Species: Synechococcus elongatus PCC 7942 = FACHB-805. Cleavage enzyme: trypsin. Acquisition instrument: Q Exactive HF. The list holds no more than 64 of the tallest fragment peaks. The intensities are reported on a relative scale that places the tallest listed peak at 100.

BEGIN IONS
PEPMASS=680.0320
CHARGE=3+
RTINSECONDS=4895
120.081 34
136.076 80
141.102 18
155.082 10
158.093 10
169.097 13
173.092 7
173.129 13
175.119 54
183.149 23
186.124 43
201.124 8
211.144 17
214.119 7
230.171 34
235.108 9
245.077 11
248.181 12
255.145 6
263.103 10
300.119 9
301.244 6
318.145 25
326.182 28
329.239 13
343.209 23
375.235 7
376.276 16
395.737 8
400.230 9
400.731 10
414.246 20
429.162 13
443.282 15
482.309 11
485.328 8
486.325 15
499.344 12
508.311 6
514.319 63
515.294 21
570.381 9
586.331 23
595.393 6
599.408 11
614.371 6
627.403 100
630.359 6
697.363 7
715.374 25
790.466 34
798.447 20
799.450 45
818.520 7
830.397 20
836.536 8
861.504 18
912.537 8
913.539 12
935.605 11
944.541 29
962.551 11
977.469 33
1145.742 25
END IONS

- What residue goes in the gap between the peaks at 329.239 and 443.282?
  Spacing 114.043 -> asparagine (N), residue mass 114.043.

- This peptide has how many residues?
  A total of 17 residues.

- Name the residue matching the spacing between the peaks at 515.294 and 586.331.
  A gap of 71.037 fits alanine (A), residue mass 71.037.

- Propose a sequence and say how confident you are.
  [TMT6plex]-VNAIYATVFDEATAPAR (almost certain, 99%)

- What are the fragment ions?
  y1 175.119, y3 343.209, y4 414.246, y5 515.294, y6 586.331, y7 715.374, y8 830.397, y9 977.469, b1 329.239, b2 443.282, b3 514.319, b4 627.403, b5 790.466, b6 861.504, b7 962.551, y1-NH3 158.093, y3-NH3 326.182, y7-H2O 697.363, b7-H2O 944.541, a1 301.244, a3 486.325, a4 599.408, internal-AP-CO 141.102, internal-AT-H2O 155.082, internal-AP 169.097, internal-AT 173.092, internal-TV-CO 173.129, internal-TV 201.124, internal-YA 235.108, internal-DE 245.077, internal-FD 263.103, immonium F 120.081, immonium Y 136.076, tag ion 230.171
Another precursor seems to contribute: [TMT6plex]-AAIEQGLLLVPAGAEVVR (3+, m/z 679.08): b3 485.328, b4 614.371, y6 630.359, y8 798.447, b6 799.450, b7 912.537